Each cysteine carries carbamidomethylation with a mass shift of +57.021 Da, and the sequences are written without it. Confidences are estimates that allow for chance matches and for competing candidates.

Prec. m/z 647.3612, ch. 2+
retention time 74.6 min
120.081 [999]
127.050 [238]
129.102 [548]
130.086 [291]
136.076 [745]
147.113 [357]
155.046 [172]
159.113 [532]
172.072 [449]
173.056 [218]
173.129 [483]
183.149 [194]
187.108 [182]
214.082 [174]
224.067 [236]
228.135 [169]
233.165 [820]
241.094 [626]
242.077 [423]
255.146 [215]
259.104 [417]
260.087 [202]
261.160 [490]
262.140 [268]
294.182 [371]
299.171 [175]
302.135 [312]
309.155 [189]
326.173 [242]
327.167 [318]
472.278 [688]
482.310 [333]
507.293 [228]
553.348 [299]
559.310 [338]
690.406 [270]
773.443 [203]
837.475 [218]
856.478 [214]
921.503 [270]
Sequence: IFIM[Oxidation]TLSPLDK (99%)
Elemental formula: C60H100N12O17S
Theoretical neutral mass: 1292.7050 Da
Mass error: +2.2 ppm
Matched intensity: 39%
Backbone bonds with an ion: 6 of 10
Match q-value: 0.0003
From protein: PTS system, IIA component (TDE_0062, Q73RM6)
Organism: Treponema denticola
Fragment annotation: Imm-F 120.081, y1-H2O+ 129.102, y1-NH3+ 130.086, y1+ 147.113, a2+ 233.165, b2+ 261.160, y2+ 262.140, PLD internal 326.173, y4+ 472.278, y5+ 559.310, y7+ 773.443, y8-CH4SO+ 856.478
Probably co-isolated: DGSITTYSNYFHAPIPR, 3+, precursor 646.99. Ions: b2+ 173.056, b3+ 260.087, y4+ 482.310, y5+ 553.348, y6+ 690.406, y7+ 837.475

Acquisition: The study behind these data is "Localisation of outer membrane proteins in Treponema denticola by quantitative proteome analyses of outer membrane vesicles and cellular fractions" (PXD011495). The sample derives from Treponema denticola ATCC 35405. Sample details: strain: ATCC 35405. The digestion used trypsin. The spectra come from Q Exactive, and fragmentation was by HCD.